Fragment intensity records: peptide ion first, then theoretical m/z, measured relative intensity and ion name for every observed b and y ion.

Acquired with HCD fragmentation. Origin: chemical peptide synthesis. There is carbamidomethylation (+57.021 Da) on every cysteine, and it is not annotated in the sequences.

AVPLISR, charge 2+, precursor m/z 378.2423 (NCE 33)
-----
{585.37, 61} y(5)
{488.32, 100} y(4)
{375.24, 86} y(3)
{293.19, 27} y(5)^2
{262.15, 20} y(2)
{175.12, 34} y(1)
{171.11, 10} b(2)
-----

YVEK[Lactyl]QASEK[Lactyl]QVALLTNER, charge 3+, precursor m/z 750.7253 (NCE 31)
-----
{1335.64, 1} b(10)
{1243.70, 1} y(10)
{1207.58, 9} b(9)
{1043.58, 15} y(9)
{1038.53, 6} b(17)^2
{1007.47, 8} b(8)
{915.53, 34} y(8)
{878.43, 7} b(7)
{829.94, 2} y(14)^2
{816.46, 100} y(7)
{791.39, 28} b(6)
{745.42, 60} y(6)
{720.36, 5} b(5)
{717.86, 6} b(11)^2
{668.32, 6} b(10)^2
{632.34, 52} y(5)
{604.30, 45} b(9)^2
{592.30, 11} b(4)
{522.30, 65} y(9)^2
{519.25, 39} y(4)
{418.20, 23} y(3)
{304.16, 2} y(2)
{263.14, 14} b(2)
{175.12, 69} y(1)
-----

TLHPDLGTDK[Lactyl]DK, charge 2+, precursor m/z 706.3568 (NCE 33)
-----
{1265.60, 3} b(11)
{1197.57, 4} y(10)
{1150.57, 1} b(10)
{1060.52, 100} y(9)
{963.46, 12} y(8)
{950.46, 2} b(9)
{848.44, 20} y(7)
{735.35, 12} y(6)
{734.38, 1} b(7)
{678.33, 4} y(5)
{677.36, 1} b(6)
{655.83, 1} y(11)^2
{599.29, 24} y(10)^2
{577.28, 6} y(4)
{564.28, 2} b(5)
{530.76, 8} y(9)^2
{462.26, 13} y(3)
{352.20, 58} b(3)
{262.14, 5} y(2)
{215.14, 1} b(2)
{147.11, 4} y(1)
-----

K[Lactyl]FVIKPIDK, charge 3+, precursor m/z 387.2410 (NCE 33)
-----
{812.52, 3} y(7)
{713.46, 13} y(6)
{600.37, 21} y(5)
{560.34, 5} b(4)
{480.30, 1} y(8)^2
{472.28, 100} y(4)
{447.26, 75} b(3)
{406.77, 3} y(7)^2
{393.25, 2} b(6)^2
{375.22, 28} y(3)
{357.23, 2} y(6)^2
{348.19, 76} b(2)
{300.69, 2} y(5)^2
{262.14, 86} y(2)
{236.64, 22} y(4)^2
{147.11, 33} y(1)
-----